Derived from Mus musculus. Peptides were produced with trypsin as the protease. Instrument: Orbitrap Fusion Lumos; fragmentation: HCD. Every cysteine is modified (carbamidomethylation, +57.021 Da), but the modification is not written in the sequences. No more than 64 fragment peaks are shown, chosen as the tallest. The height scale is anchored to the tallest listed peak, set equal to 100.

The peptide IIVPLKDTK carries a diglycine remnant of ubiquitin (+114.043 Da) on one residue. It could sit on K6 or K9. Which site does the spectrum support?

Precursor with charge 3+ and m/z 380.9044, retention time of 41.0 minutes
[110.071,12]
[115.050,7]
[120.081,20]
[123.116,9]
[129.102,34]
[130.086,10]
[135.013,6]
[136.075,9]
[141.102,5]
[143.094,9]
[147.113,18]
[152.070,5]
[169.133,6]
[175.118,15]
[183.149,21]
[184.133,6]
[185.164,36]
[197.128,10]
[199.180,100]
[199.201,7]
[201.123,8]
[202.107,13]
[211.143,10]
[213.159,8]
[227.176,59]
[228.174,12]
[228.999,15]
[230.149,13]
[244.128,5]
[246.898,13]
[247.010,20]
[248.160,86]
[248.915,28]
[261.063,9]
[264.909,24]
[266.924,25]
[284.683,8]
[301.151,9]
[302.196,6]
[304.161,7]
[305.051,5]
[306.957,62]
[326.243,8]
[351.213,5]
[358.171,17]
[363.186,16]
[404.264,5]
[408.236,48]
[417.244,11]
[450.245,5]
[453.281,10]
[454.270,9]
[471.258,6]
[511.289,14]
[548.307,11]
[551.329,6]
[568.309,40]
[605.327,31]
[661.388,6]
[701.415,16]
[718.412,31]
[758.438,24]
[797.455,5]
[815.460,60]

Answer: K6 (IIVPLK(gg)DTK). What is seen for y1 at 147.113, y2 at 248.160 and y3 at 363.186 fits K6 and does not fit K9.

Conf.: 0.99
Fragment matches:
  129.102 y1-H2O
  130.086 y1-NH3
  147.113 y1
  169.133 int. VP-CO
  183.149 int. PL-CO
  185.164 int. IV-CO
  197.128 int. VP
  199.180 a2
  211.143 int. PL
  213.159 int. IV
  227.176 b2
  230.149 y2-H2O
  248.160 y2
  326.243 b3
  358.171 int. K(gg)D
  363.186 y3
  408.236 y6 2+
  453.281 int. PLK(gg)
  471.258 int. LK(gg)D
  568.309 int. PLK(gg)D
  605.327 y4
  718.412 y5
  797.455 y6-H2O
  815.460 y6